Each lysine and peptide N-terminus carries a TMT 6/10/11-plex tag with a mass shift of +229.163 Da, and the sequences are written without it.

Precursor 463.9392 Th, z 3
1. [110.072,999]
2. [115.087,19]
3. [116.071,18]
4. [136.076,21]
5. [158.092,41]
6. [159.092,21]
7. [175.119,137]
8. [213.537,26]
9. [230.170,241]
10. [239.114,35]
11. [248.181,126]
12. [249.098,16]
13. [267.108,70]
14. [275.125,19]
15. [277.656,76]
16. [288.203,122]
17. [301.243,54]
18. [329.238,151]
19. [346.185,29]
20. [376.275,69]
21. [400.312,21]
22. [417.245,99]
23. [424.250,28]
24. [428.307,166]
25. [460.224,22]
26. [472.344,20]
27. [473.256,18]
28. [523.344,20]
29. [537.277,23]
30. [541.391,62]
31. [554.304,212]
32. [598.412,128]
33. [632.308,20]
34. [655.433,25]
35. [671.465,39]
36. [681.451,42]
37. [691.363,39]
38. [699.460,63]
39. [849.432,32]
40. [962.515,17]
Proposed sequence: VVLGTHHELR, probability 99%
Modifications: only the fixed ones; Monoisotopic mass: 1388.8091 Da; Error: -9.6 ppm; Share of listed intensity explained: 87%; From protein: Plasminogen (PLG, P80010); Location: 163-172
What each peak is: 175.12 (y(1)); 288.20 (y(2)); 417.25 (y(3)); 554.30 (y(4)); 277.66 (y(4)^2); 691.36 (y(5)); 346.19 (y(5)^2); 849.43 (y(7)); 962.52 (y(8)); 329.24 (b(1)); 428.31 (b(2)); 541.39 (b(3)); 598.41 (b(4)); 699.46 (b(5)); 158.09 (y(1)-NH3); 537.28 (y(4)-NH3); 681.45 (b(5)-H2O); 301.24 (a(1)); 400.31 (a(2)); 671.47 (a(5)); 239.11 (internal TH); 249.10 (internal HE-H2O); 267.11 (internal HE); 275.13 (internal HH); 110.07 (imm(H)); 230.17 (cleaved tag)

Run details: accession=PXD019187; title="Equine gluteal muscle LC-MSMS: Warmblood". Species sampled: Equus caballus. Sample details: strain: Warmblood; material: gluteus medius muscle; mixed groups: myofibrillar myopathy and control horses in one TMT10 set; extract: RIPA buffer protein extract, tryptic peptides. The proteins underwent trypsin digestion. Spectrometer: Q Exactive HF.